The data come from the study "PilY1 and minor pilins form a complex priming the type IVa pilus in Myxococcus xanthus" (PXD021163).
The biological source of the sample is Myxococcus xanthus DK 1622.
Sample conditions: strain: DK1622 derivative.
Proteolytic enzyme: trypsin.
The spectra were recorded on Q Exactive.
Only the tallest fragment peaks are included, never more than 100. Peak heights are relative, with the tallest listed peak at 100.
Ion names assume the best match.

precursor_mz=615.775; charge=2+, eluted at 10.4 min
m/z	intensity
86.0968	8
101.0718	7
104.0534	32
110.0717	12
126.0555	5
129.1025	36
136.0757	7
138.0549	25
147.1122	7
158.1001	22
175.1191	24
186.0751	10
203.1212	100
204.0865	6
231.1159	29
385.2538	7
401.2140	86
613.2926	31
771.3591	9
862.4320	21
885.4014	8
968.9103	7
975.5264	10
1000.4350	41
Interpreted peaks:
y1 175.1191
y3 401.2140
y5 613.2926
y7 771.3591
y8 885.4014
y9 1000.4350
b2 231.1159
a2 203.1212
immonium M 104.0534
Best match: MVDNGTPDPER
ID confidence: 0.99
Modifications: none
Chemical formula: C49H79N15O20S
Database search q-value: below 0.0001
Protein match: Right handed beta helix domain-containing protein (MXAN_7112, Q1CWJ8)
Position in protein: 408-418
Residues the ladder does not order: M1-V2, G5-T6, P7-D8, P9-E10